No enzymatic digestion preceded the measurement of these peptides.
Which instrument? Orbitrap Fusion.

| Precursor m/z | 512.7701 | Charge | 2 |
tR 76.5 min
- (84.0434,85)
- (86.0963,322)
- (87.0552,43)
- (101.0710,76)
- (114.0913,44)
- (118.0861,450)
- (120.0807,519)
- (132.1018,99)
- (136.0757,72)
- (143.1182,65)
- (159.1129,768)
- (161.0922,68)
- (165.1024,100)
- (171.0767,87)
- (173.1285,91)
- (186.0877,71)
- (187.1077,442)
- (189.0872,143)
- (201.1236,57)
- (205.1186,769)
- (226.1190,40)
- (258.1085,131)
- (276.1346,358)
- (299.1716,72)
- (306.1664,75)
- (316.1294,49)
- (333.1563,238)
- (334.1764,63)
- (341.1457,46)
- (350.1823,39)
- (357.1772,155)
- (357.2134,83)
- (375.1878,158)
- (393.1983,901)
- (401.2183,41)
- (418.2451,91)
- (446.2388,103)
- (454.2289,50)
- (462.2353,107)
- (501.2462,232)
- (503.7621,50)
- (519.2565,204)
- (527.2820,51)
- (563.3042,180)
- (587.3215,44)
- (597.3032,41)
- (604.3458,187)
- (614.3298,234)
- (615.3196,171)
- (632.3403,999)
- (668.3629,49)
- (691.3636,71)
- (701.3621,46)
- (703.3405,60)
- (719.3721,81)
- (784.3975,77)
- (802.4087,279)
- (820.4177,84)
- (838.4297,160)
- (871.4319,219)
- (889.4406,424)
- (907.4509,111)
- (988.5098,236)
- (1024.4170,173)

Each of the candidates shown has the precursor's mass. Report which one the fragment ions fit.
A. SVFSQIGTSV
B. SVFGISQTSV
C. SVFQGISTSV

Result: C, SVFQGISTSV. b and y ion matches: 10 for A, 10 for B and 15 for C.

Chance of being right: 0.99
Fragment ions:
- b(6), 632.3403
- y(4), 393.1983
- y(2), 205.1186
- a(2), 159.1129
- immonium F, 120.0807
- y(1), 118.0861
- b(2), 187.1077
- b(9)-H2O, 889.4406
- int FQ, 276.1346
- immonium L/I, 86.0963
- b(8)-H2O, 802.4087
- int FQG, 333.1563
- b(6)-H2O, 614.3298
- b(5)-H2O, 501.2462
- b(5), 519.2565
- a(6), 604.3458
- y(6), 563.3042
- b(6)-NH3, 615.3196
- y(8), 838.4297
- y(4)-H2O, 375.1878
- int ST, 189.0872
- b(9), 907.4509
- b(4), 462.2353
- int FQGI, 446.2388
- int IS-CO, 173.1285
- int ST-H2O, 171.0767
- immonium Q-NH3, 84.0434
- b(8), 820.4177
- b(7), 719.3721
- immonium Q, 101.0710
- y(3), 306.1664
- int QGI, 299.1716
- int QG, 186.0877
- y(7), 691.3636
- int ST-CO, 161.0922
- b(3), 334.1764
- int IS, 201.1236
- precursor-H2O(2+), 503.7621
- b(7)-H2O, 701.3621